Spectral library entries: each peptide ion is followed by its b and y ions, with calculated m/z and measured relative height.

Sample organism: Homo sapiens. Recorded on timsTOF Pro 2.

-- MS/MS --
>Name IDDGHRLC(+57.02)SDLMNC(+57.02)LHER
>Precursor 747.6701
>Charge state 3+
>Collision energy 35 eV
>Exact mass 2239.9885
         #  ProductMz     I(rel) annotation
-------------------------------------------
         1    641.796        100    b(11)^2
         2    536.755         96     y(8)^2
         3    949.433         96    y(15)^2
         4    484.224         87     b(8)^2
         5    594.268         87     y(9)^2
         6    959.419         85       y(7)
         7    764.338         81    b(13)^2
         8    344.145         74       b(3)
         9    585.254         71    b(10)^2
        10    554.305         62       y(4)
        11    441.220         59       y(3)
        12   1064.459         59    y(17)^2
        13    852.392         58    y(13)^2
        14    828.378         57       y(6)
        15    414.693         55     y(6)^2
        16    480.213         52     y(7)^2
        17   1006.946         45    y(16)^2
        18   1169.500         39      b(10)
        19    969.424         38    b(16)^2
        20   1282.584         30      b(11)
        21    714.335         16       y(5)
        22    637.784         14    y(10)^2

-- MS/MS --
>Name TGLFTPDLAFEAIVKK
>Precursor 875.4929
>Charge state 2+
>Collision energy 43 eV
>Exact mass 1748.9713
         #  ProductMz     I(rel) annotation
-------------------------------------------
         1   1230.709        100      y(11)
         2    272.160         52       b(3)
         3    487.360         46       y(4)
         4    520.277         43       b(5)
         5    419.229         39       b(4)
         6   1018.630         37       y(9)
         7    905.545         32       y(8)
         8    275.208         31       y(2)
         9    687.440         29       y(6)
        10   1331.757         27      y(12)
        11   1133.656         24      y(10)
        12    374.276         18       y(3)
        13   1478.825         17      y(13)
        14   1376.710         16      b(13)
        15    558.397          8       y(5)
        16    617.329          7       b(6)
        17    732.356          7       b(7)
        18    834.508          7       y(7)

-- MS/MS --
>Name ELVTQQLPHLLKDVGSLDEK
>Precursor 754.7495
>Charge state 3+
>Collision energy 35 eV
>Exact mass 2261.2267
         #  ProductMz     I(rel) annotation
-------------------------------------------
         1    782.441        100    y(14)^2
         2    961.023         87    y(17)^2
         3    243.134         78       b(2)
         4    990.510         65       y(9)
         5    725.899         55    y(13)^2
         6    276.155         50       y(2)
         7   1010.557         48    y(18)^2
         8    495.759         46     y(9)^2
         9    846.470         46    y(15)^2
        10    443.250         42       b(4)
        11    571.309         40       b(5)
        12    391.182         38       y(3)
        13    552.301         36    y(10)^2
        14    580.327         28    b(10)^2
        15    910.499         23    y(16)^2
        16    342.202         21       b(3)
        17    747.388         21       y(7)
        18    862.415         21       y(8)
        19    994.047         21    b(18)^2
        20   1103.594         21      y(10)
        21    648.320         11       y(6)
        22    677.372         11    y(12)^2
        23   1450.790         11      y(13)
        24    699.367         10       b(6)
        25   1216.678          9      y(11)

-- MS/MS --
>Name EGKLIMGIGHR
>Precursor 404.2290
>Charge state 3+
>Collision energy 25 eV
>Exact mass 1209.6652
         #  ProductMz     I(rel) annotation
-------------------------------------------
         1    539.305        100       y(5)
         2    729.396         74       b(7)
         3    392.218         71     y(7)^2
         4    312.178         50       y(2)
         5    369.199         37       y(3)
         6    541.334         36       b(5)
         7    335.676         35     y(6)^2
         8    541.319         35    y(10)^2
         9    428.250         31       b(4)
        10    670.345         29       y(6)
        11    482.283         21       y(4)
        12    315.166         15       b(3)
        13    365.202          7     b(7)^2
        14    783.429          7       y(7)

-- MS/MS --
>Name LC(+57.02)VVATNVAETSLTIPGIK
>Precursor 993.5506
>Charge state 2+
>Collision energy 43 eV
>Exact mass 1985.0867
         #  ProductMz     I(rel) annotation
-------------------------------------------
         1    527.355        100       y(5)
         2    929.567         73       y(9)
         3    373.190         61       b(3)
         4    644.344         59       b(6)
         5    274.122         54       b(2)
         6    758.387         39       b(7)
         7    628.403         38       y(6)
         8    414.271         35       y(4)
         9   1459.746         32      b(14)
        10    472.259         30       b(4)
        11   1129.646         30      y(11)
        12    857.455         25       b(8)
        13   1058.609         14      y(10)
        14    543.296         13       b(5)
        15   1228.715         13      y(12)

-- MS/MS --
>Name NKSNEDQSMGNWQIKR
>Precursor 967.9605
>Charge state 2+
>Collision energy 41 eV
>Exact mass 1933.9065
         #  ProductMz     I(rel) annotation
-------------------------------------------
         1    688.290        100       b(6)
         2    444.220         85       b(4)
         3   1032.541         61       y(8)
         4    303.214         60       y(2)
         5   1247.631         46      y(10)
         6    573.263         41       b(5)
         7    544.357         28       y(4)
         8    330.177         24       b(3)
         9   1605.744         24      y(13)
        10    901.500         22       y(7)
        11   1119.573         20       y(9)
        12   1391.564         15      b(12)
        13   1362.658         11      y(11)
        14    730.436         10       y(5)

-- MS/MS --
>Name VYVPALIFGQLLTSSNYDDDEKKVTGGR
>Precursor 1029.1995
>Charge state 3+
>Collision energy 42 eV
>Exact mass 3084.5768
         #  ProductMz     I(rel) annotation
-------------------------------------------
         1   1222.109        100    y(22)^2
         2    263.139         79       b(2)
         3   1362.696         69    y(25)^2
         4    610.299         66    y(11)^2
         5    748.852         51    y(13)^2
         6    835.884         49    y(15)^2
         7    362.207         45       b(3)
         8   1165.567         44    y(21)^2
         9    643.381         43       b(6)
        10   1412.230         38    y(26)^2
        11    792.368         37    y(14)^2
        12    903.534         37       b(8)
        13   1092.032         34    y(20)^2
        14   1496.698         34      y(13)
        15   1314.169         32    y(24)^2
        16    874.510         27       y(8)
        17    390.210         26       y(4)
        18    489.278         24       y(5)
        19   1219.591         24      y(11)
        20    989.537         23       y(9)
        21    691.831         21    y(12)^2
        22   1063.522         21    y(19)^2
        23    530.297         19       b(5)
        24    617.373         18       y(6)
        25    552.786         11    y(10)^2
        26    756.465          9       b(7)
        27   1427.729          9    b(26)^2
        28    459.260          8       b(4)
        29    745.468          8       y(7)
        30    942.950          8    y(17)^2
        31   1278.651          8    y(23)^2

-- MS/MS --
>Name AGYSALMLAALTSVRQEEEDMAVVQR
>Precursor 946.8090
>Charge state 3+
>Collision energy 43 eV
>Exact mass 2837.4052
         #  ProductMz     I(rel) annotation
-------------------------------------------
         1   1138.572        100    y(20)^2
         2   1016.510         80    y(18)^2
         3    980.991         67    y(17)^2
         4    888.931         52    y(15)^2
         5   1073.052         45    y(19)^2
         6   1274.149         43    y(23)^2
         7    563.282         42       b(6)
         8    501.314         38       y(4)
         9    945.473         32    y(16)^2
        10    450.198         31       b(5)
        11    838.407         27    y(14)^2
        12    572.352         25       y(5)
        13    703.392         25       y(6)
        14   1062.565         25      b(11)
        15    946.483         25    b(18)^2
        16    878.444         22       b(9)
        17   1230.633         22    y(22)^2
        18    745.357         21    y(12)^2
        19    807.407         21       b(8)
        20    947.461         21       y(8)
        21   1195.114         20    y(21)^2
        22    402.246         19       y(3)
        23    667.306         15    y(11)^2
        24   1333.605         15      y(11)
        25    292.129         14       b(3)
        26    379.161         14       b(4)
        27    474.234         14     y(8)^2
        28   1076.504         12       y(9)
        29    818.419         11       y(7)
        30    949.481         11      b(10)
        31    694.323          7       b(7)
        32   1205.547          6      y(10)
        33    303.178          5       y(2)
        34    794.891          5    y(13)^2

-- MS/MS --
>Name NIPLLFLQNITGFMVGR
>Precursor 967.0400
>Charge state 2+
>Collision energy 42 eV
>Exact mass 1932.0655
         #  ProductMz     I(rel) annotation
-------------------------------------------
         1    666.339        100       y(6)
         2    232.140         89       y(2)
         3    331.209         76       y(3)
         4    609.318         69       y(5)
         5   1471.831         58      b(13)
         6    551.355         51       b(5)
         7    438.271         44       b(4)
         8   1235.656         44      y(11)
         9    462.249         43       y(4)
        10   1122.572         36      y(10)
        11    325.187         35       b(3)
        12    939.566         35       b(8)
        13    767.387         31       y(7)
        14    994.514         31       y(9)
        15    698.424         29       b(6)
        16    811.508         29       b(7)
        17   1053.609         18       b(9)
        18   1382.725         18      y(12)

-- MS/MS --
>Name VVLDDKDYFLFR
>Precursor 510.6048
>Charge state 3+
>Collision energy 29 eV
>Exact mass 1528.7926
         #  ProductMz     I(rel) annotation
-------------------------------------------
         1    860.430        100       y(6)
         2    322.187         98       y(2)
         3    552.280         97     y(8)^2
         4    609.793         79     y(9)^2
         5    435.271         76       y(3)
         6    745.403         76       y(5)
         7   1103.552         72       y(8)
         8    582.340         58       y(4)
         9    494.766         37     y(7)^2
        10    666.335         15    y(10)^2
        11    785.404         15       b(7)
        12   1218.579         15       y(9)

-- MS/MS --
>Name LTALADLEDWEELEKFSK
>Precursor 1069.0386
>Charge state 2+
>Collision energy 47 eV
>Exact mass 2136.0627
         #  ProductMz     I(rel) annotation
-------------------------------------------
         1    880.477        100       y(7)
         2    509.308         86       y(4)
         3    399.260         79       b(4)
         4    286.176         73       b(3)
         5    470.297         71       b(5)
         6   1439.669         66      y(11)
         7   1009.520         54       y(8)
         8   1310.626         54      y(10)
         9    827.451         52       b(8)
        10    638.351         50       y(5)
        11    698.408         46       b(7)
        12    585.324         36       b(6)
        13   1257.600         21      b(11)
        14    381.213         20       y(3)
        15   1195.599         20       y(9)

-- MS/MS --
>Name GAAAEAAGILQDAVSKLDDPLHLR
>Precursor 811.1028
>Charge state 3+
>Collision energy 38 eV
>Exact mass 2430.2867
         #  ProductMz     I(rel) annotation
-------------------------------------------
         1    597.336        100    y(10)^2
         2    400.183         90       b(5)
         3    981.044         84    y(18)^2
         4   1116.603         80    y(21)^2
         5    917.015         79    y(16)^2
         6    635.399         73       y(5)
         7    750.426         69       y(6)
         8    646.870         56    y(11)^2
         9    471.220         47       b(6)
        10   1016.563         47    y(19)^2
        11    978.537         46       y(8)
        12    803.931         40    y(14)^2
        13   1106.632         39       y(9)
        14   1363.769         39      y(12)
        15    865.453         36       y(7)
        16   1152.121         36    y(22)^2
        17    682.388         35    y(12)^2
        18    542.257         31       b(7)
        19   1606.855         30      y(14)
        20    425.262         29       y(3)
        21    271.140         26       b(4)
        22   1193.664         26      y(10)
        23    825.446         25      b(10)
        24    945.526         25    y(17)^2
        25    553.819         24     y(9)^2
        26    599.278         24       b(8)
        27    860.473         24    y(15)^2
        28   1081.084         12    y(20)^2
        29    288.203         11       y(2)
        30    712.362         11       b(9)
        31   1478.796         11      y(13)